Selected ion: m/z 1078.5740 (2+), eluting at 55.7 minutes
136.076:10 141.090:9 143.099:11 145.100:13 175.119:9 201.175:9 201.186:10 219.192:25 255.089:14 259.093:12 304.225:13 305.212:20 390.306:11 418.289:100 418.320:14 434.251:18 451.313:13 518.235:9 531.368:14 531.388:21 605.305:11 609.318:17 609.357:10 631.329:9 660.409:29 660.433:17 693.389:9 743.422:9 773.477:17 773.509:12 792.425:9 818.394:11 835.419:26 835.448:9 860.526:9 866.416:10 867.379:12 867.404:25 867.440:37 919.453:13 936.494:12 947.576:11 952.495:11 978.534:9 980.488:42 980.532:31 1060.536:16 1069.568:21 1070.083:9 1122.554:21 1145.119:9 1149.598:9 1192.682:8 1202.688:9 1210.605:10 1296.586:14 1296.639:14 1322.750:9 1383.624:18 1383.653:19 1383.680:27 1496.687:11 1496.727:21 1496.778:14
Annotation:
  175.12 y1
  305.21 tag ion
  390.31 a1
  418.29 b1
  531.39 b2
  605.31 y10++
  660.43 b3
  773.51 b4
  818.39 y7-NH3
  835.42 y7
  860.53 b5
  919.45 y8-NH3
  936.49 y8
  947.58 b6
  1069.57 precursor-H2O++
  1070.08 precursor-NH3++
  1122.55 y9
  1202.69 b8-H2O
  1296.64 y11
  1383.65 y12
  1496.73 y13
Candidates, best first:
1) [+304.2054]-LIELSSSWTPELSSFR, very strong
Error: -6.2 ppm | Cleavages seen: 10 of 15 | Protein's organism: Arachis hypogaea | Observed mass: 2155.133 Da | Order taken from the database: P10-F15

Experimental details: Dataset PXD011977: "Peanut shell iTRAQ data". Sample from Arachis hypogaea. Recorded for this sample: run type: fraction series; material: shell; extract: high-pH reversed-phase peptide fraction; itraq channels: mixed treatment conditions. Protein digestion was performed with trypsin. Note that the instrument was TripleTOF 5600.